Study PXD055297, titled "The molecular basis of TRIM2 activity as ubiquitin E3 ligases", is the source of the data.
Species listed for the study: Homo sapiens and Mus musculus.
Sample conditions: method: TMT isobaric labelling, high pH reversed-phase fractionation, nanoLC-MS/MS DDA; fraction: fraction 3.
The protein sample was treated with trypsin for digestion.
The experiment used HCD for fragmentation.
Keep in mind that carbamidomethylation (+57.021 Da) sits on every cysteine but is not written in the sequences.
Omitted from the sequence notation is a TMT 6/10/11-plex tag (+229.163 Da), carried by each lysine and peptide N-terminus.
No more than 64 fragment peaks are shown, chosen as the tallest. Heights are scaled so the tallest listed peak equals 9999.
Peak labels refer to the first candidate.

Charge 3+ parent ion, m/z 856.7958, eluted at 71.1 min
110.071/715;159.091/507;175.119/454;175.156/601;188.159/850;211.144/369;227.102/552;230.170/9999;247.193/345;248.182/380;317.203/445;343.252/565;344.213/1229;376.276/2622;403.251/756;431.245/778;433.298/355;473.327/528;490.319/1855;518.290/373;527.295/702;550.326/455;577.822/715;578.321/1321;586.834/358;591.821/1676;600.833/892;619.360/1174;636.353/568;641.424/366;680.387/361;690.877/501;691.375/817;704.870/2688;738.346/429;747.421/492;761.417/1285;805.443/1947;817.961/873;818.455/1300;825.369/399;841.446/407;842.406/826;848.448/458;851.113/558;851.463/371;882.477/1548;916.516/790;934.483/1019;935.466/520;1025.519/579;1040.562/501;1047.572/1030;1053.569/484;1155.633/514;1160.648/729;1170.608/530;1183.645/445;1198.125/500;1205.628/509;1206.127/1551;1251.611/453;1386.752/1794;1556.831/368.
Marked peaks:
376.276	y1+
490.319	y2+
619.360	y3+
805.443	y4+
934.483	y5+
1047.572	y6+
1160.648	y7+
1386.752	y9+
344.213	b1+
431.245	b2+
578.321	b3+
738.346	b4+
825.369	b5+
591.821	b6++
704.870	b8++
761.417	b9++
817.961	b10++
882.477	b11++
636.353	y8-H2O++
403.251	a2+
550.326	a3+
851.113	parent-NH3+++
227.102	int. PE
159.091	imm W
230.170	cleaved tag
818.455	b10++ 13C
ID: NSFCSKPEILEWENK
Estimated confidence: 99%
Formula: C107[13C]12H185N24[15N]3O33S; Error: -0.3 ppm; Intensity explained: 65%; Residues whose order the peaks leave open: P7-E8